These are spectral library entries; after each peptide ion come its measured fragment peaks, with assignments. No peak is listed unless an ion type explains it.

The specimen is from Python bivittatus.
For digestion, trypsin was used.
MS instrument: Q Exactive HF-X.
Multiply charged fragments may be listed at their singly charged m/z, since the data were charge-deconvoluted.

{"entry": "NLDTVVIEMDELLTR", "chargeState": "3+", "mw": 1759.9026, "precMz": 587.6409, "peaks": [[175.119,44,"y1+"],[183.113,19,"internal TV-H2O"],[200.139,49,"a2+"],[201.124,14,"internal TV"],[215.139,15,"internal LT"],[217.082,30,"internal DT"],[228.135,32,"b2+"],[245.077,33,"internal DE"],[247.075,15,"internal MD"],[259.140,13,"y2-NH3+"],[276.167,46,"y2+"],[298.140,26,"internal DTV-H2O"],[316.150,14,"internal DTV"],[343.162,25,"b3+"],[376.117,17,"internal EMD"],[389.251,36,"y3+"],[426.198,36,"b4-H2O+"],[444.209,21,"b4+"],[502.335,59,"y4+"],[525.268,29,"b5-H2O+"],[543.278,23,"b5+"],[624.335,16,"b6-H2O+"],[625.318,13,"b6-NH3+"],[631.378,72,"y5+"],[642.345,13,"b6+"],[746.404,100,"y6+"],[877.446,86,"y7+"],[988.476,21,"y8-H2O+"],[1006.487,76,"y8+"],[1119.573,17,"y9+"],[1218.634,14,"y10+"]]}
Probability: 99%

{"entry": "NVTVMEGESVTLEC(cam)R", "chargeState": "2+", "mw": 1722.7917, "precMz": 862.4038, "peaks": [[173.128,16,"internal VT-CO"],[175.119,38,"y1+"],[186.124,69,"a2+"],[201.123,18,"internal VT"],[214.119,54,"b2+"],[297.156,75,"b3-H2O+"],[315.166,18,"b3+"],[335.149,28,"y2+"],[396.224,31,"b4-H2O+"],[678.324,29,"y5+"],[864.424,41,"y7+"],[993.465,13,"y8+"],[1050.488,85,"y9+"],[1179.531,59,"y10+"],[1310.571,100,"y11+"],[1409.640,35,"y12+"],[1510.688,34,"y13+"]]}
Probability: 99%